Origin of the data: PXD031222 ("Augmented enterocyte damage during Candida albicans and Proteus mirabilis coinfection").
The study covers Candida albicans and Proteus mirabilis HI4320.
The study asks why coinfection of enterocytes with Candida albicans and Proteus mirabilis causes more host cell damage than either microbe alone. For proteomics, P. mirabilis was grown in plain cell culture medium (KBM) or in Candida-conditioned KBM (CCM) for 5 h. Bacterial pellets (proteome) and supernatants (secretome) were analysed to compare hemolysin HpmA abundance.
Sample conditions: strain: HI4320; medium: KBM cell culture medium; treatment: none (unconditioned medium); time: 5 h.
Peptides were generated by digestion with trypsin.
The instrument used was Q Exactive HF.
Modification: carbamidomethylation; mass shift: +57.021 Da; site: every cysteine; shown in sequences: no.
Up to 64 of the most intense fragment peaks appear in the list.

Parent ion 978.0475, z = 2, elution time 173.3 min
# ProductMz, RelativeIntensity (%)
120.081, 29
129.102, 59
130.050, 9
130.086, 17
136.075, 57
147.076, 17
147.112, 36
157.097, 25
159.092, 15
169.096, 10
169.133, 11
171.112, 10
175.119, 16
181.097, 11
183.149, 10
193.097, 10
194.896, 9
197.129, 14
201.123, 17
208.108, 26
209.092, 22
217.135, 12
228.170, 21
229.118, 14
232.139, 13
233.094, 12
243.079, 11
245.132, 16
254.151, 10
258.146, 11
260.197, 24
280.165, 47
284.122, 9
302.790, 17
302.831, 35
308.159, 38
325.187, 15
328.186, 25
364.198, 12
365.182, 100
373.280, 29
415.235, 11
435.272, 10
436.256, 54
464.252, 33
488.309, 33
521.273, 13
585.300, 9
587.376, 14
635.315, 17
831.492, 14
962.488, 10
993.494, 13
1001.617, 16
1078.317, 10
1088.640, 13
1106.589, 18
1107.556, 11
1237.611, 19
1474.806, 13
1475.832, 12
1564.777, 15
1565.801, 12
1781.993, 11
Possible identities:
- QPVGVGDLTSGLMLVDLLK: 0.99
Molecular formula: C87H151N21O27S
Precursor mass error: -0.2 ppm
Bond coverage: 10 of 18
Organism: Proteus mirabilis
Order not fixed by the main ion series: Q1-V3, G4-V5, G6-T9, G11-L12, M13-L14
Marked peaks: 129.10 y1-H2O, 130.09 y1-NH3, 147.11 y1, 157.10 VG internal, 169.13 PV-CO internal, 171.11 GL internal, 197.13 PV internal, 201.12 DL-CO internal, 208.11 b2-H2O, 209.09 b2-NH3, 217.14 LM-CO internal, 229.12 DL internal, 245.13 LM internal, 254.15 PVG internal, 258.15 SGL internal, 260.20 y2, 308.16 b3-NH3, 325.19 b3, 328.19 LVD internal, 364.20 b4-H2O, 365.18 b4-NH3, 373.28 y3, 415.24 GLML internal, 464.25 b5-NH3, 488.31 y4, 521.27 b6-NH3, 587.38 y5, 635.32 b7-H2O, 831.49 y7, 993.49 b11-H2O, 1001.62 y9, 1088.64 y10, 1106.59 b12-H2O, 1107.56 b12-NH3, 1237.61 b13-H2O, 1474.81 y14, 1565.80 b16-NH3